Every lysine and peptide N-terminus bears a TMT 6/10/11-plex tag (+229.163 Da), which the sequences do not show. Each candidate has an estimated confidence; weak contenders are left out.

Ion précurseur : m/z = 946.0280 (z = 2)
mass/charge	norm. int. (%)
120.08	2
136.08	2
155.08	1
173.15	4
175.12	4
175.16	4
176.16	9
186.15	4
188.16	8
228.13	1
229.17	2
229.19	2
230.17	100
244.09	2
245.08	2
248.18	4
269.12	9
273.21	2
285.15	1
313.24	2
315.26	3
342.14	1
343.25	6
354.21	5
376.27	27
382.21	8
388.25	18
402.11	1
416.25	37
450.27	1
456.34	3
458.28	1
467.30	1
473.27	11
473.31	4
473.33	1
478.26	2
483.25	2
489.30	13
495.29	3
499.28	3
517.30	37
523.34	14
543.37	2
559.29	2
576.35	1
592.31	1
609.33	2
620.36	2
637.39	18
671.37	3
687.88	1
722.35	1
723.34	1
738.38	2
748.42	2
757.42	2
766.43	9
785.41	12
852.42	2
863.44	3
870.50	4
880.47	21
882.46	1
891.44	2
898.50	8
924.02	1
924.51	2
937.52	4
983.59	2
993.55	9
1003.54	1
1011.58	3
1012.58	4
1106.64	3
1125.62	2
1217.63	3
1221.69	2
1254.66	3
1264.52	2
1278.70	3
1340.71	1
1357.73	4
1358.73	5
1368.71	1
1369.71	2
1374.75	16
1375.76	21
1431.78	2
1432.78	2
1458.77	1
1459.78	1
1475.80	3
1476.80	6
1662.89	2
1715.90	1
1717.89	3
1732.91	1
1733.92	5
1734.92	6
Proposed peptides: {"WTPGNLINENFK": 0.99}
Monoisotopic mass: 1890.0405 Da; Cleavages seen: 10 of 11; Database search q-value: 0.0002; Protein: Thiamine pyrophosphokinase 1 (Dmel\CG14721, Q8T4A5); Organism: Drosophila melanogaster; Residues whose order the peaks leave open: P3-G4
What each peak is:
  120.08 imm F
  155.08 int(PG)
  228.13 int(NL)
  230.17 whole tag
  244.09 int(NE)
  269.12 int(PGN)
  285.15 int(GNL)
  376.27 y(1)
  382.21 int(PGNL)
  388.25 a(1)
  416.25 b(1)
  489.30 a(2)
  495.29 int(PGNLI)
  499.28 b(2)-H2O
  517.30 b(2)
  523.34 y(2)
  609.33 int(PGNLIN)
  620.36 y(3)-NH3
  637.39 y(3)
  671.37 b(4)
  687.88 y(10)^2
  748.42 y(4)-H2O
  757.42 a(5)
  766.43 y(4)
  785.41 b(5)
  863.44 y(5)-NH3
  870.50 a(6)
  880.47 y(5)
  898.50 b(6)
  937.52 parent-NH3^2
  983.59 a(7)
  993.55 y(6)
  1011.58 b(7)
  1012.58 b(7) 13C
  1106.64 y(7)
  1125.62 b(8)
  1254.66 b(9)
  1340.71 a(10)
  1357.73 y(10)-NH3
  1358.73 y(10)-NH3 13C
  1368.71 b(10)
  1369.71 b(10) 13C
  1374.75 y(10)
  1375.76 y(10) 13C
  1458.77 y(11)-NH3
  1459.78 y(11)-NH3 13C
  1475.80 y(11)

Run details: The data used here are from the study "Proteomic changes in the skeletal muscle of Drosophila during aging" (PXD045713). Biological source: Drosophila melanogaster. Conditions of this sample: run type: fraction series; strain: w1118; material: thorax (skeletal muscle), male; mixed conditions: age 1 week and 8 weeks; fraction: 5. The digest was prepared with trypsin. The mass spectrometer used was Orbitrap Fusion, with HCD as the fragmentation method.